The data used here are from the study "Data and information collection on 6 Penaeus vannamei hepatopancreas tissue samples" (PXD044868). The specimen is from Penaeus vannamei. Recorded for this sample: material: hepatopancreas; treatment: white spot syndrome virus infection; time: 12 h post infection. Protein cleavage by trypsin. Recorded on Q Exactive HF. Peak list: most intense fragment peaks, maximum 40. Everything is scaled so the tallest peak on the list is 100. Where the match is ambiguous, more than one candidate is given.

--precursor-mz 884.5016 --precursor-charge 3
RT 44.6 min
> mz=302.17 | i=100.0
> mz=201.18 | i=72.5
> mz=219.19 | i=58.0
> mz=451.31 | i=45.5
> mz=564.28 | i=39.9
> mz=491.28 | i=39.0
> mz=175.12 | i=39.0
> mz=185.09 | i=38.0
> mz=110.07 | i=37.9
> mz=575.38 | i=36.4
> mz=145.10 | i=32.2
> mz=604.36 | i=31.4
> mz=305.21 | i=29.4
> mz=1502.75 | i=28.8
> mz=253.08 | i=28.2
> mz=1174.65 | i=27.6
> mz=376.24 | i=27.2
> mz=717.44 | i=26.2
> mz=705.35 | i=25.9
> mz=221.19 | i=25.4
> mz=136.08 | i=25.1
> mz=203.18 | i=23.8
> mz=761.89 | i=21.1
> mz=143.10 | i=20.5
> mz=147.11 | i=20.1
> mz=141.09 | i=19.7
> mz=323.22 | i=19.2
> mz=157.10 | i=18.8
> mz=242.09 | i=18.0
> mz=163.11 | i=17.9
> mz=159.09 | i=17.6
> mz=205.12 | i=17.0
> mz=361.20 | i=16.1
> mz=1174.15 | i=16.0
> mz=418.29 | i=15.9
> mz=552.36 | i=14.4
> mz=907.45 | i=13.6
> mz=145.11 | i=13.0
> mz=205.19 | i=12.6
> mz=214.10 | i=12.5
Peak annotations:
  175.12 y1
  564.28 y4
  907.45 y7
  1502.75 y12
  376.24 b1
  491.28 b2
  604.36 b3
  717.44 b4
  575.38 b5++
  136.08 imm Y
Best hit: [iTRAQ8plex]-ADLLK[iTRAQ8plex]PQEQLTLEPYER
Probability: 0.99
Modifications: an iTRAQ 8-plex tag on the N-terminus and an iTRAQ 8-plex tag on K5 | Molecular formula: C105[13C]14H195N29[15N]2O36 | Explained intensity: 27% | Organism: Penaeus vannamei | Order not shown by the fragments: P6-L10, T11-E13, P14-E16